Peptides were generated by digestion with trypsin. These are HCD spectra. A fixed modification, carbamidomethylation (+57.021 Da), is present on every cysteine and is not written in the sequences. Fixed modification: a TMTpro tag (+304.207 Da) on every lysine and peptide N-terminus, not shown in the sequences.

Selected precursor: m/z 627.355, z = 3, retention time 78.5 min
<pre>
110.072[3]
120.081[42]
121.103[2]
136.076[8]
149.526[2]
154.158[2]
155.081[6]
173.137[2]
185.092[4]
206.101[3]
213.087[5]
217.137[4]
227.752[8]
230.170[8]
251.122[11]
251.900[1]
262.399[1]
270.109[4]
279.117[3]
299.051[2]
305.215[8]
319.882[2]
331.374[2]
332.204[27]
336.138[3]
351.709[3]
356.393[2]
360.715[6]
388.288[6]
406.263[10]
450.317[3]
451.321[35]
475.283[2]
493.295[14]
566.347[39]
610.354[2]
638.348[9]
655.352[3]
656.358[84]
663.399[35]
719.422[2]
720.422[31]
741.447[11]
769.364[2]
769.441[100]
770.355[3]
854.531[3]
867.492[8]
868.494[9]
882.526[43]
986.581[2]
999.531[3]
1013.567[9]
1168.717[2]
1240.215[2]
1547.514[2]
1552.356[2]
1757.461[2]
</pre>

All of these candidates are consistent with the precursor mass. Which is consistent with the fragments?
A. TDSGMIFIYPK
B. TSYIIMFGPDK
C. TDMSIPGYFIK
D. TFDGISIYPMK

Option B. Matched b and y fragment ions: 2 for A, 13 for B, 2 for C and 2 for D.

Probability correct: 99%
Fragment matches: y1 at 451.321, y2 at 566.347, y3 at 663.399, y3(2+) at 332.204, y4 at 720.422, y4(2+) at 360.715, y5 at 867.492, b1 at 406.263, b2 at 493.295, b3 at 656.358, b4 at 769.441, b5 at 882.526, b6 at 1013.567, y4-H2O(2+) at 351.709, b2-H2O at 475.283, b3-H2O at 638.348, a4 at 741.447, a5 at 854.531, GP internal at 155.081, PD-CO internal at 185.092, PD internal at 213.087, MF-CO internal at 251.122, GPD internal at 270.109, MF internal at 279.117, MFG internal at 336.138, immonium F at 120.081, immonium Y at 136.076, whole tag at 305.215